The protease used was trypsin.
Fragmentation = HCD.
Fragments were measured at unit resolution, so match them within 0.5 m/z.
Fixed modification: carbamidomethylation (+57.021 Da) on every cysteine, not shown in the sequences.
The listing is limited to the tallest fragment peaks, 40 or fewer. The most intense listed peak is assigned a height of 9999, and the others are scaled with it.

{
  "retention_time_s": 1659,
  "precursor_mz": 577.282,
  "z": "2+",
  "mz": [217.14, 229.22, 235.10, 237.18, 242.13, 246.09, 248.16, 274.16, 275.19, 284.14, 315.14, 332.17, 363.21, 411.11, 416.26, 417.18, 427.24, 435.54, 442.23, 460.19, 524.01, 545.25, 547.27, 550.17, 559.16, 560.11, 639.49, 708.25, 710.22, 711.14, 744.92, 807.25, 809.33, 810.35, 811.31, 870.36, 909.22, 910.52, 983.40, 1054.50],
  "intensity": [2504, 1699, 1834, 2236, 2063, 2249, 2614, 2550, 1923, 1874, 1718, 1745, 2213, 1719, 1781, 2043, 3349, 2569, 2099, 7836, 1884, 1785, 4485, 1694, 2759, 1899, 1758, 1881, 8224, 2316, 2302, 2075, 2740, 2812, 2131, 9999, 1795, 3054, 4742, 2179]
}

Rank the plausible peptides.
VALCYSPSEK
How sure: high, 99%

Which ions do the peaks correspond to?
y5^2 at 274.16; b3 at 284.14; y3 at 363.21; a4 at 416.26; y4-H2O at 442.23; y4 at 460.19; y5 at 547.27; y6 at 710.22; y6 iso1 at 711.14; y7 at 870.36; y8 at 983.40; y9 at 1054.50

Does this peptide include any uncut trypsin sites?
No, none.

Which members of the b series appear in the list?
b3.

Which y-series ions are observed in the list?
y3, y4, y5, y6, y7, y8 and y9.